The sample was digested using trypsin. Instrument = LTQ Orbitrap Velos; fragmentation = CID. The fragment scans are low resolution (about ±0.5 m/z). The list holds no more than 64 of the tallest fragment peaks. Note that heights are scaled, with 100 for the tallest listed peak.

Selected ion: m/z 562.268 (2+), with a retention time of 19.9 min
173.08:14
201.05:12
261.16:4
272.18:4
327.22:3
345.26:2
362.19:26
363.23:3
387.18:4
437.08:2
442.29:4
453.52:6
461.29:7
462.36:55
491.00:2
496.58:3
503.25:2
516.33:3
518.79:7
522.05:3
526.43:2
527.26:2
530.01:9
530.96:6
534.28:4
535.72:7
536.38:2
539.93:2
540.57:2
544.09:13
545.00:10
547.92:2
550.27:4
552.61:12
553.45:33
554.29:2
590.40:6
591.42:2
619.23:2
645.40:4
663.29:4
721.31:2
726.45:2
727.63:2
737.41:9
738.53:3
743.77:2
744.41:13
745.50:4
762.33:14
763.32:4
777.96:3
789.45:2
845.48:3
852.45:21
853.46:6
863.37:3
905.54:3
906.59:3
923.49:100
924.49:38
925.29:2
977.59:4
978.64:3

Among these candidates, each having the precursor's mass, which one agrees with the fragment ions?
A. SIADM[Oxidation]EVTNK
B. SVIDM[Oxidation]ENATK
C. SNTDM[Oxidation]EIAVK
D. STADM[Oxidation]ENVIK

A

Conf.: firm, 99%
Fragment annotation:
a2	173.08
b2	201.05
y2	261.16
b3	272.18
y3-17	345.26
y3	362.19
y3 isotope	363.23
b4	387.18
y4	461.29
y8^2+	462.36
b5-18	516.33
y9^2+	518.79
b5	534.28
p-18^2+	553.45
y5	590.40
y5 isotope	591.42
b6	663.29
y6	737.41
y6 isotope	738.53
b7-18	744.41
b7-18 isotope	745.50
b7	762.33
b7 isotope	763.32
b8-18	845.48
y7	852.45
y7 isotope	853.46
b8	863.37
y8	923.49
y8 isotope	924.49
b9	977.59
b9 isotope	978.64